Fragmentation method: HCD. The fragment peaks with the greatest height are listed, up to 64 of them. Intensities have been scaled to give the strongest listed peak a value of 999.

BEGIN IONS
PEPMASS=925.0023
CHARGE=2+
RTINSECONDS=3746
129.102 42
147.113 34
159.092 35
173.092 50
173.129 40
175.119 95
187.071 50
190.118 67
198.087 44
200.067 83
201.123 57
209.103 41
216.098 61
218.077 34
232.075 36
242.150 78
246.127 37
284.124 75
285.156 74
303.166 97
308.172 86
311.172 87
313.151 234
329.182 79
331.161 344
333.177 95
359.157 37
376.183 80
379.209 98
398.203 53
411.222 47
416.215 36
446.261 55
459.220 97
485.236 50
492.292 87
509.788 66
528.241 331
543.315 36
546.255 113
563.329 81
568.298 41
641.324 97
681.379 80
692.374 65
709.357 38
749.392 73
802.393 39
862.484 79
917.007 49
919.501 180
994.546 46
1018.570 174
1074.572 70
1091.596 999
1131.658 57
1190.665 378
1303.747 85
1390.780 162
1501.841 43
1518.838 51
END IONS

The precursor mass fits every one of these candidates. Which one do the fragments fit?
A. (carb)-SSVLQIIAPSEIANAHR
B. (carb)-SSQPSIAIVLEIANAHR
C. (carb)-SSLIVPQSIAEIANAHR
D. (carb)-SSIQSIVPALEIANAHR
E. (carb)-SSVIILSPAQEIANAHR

D fits best.

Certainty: very strong
Peak annotations:
173.129,internal SI-CO
175.119,y1
198.087,internal QS-H2O
200.067,b2-H2O
201.123,internal SI
209.103,internal AH
216.098,internal QS
218.077,b2
242.150,internal IQ
303.166,a3
311.172,internal SIQ-H2O
313.151,b3-H2O
329.182,internal SIQ
331.161,b3
411.222,internal PALE
416.215,internal SIQS
459.220,b4
528.241,b5-H2O
546.255,b5
568.298,y5
641.324,b6-H2O
681.379,y6
994.546,y9
1074.572,y10-NH3
1091.596,y10
1190.665,y11
1303.747,y12
1390.780,y13
1518.838,y14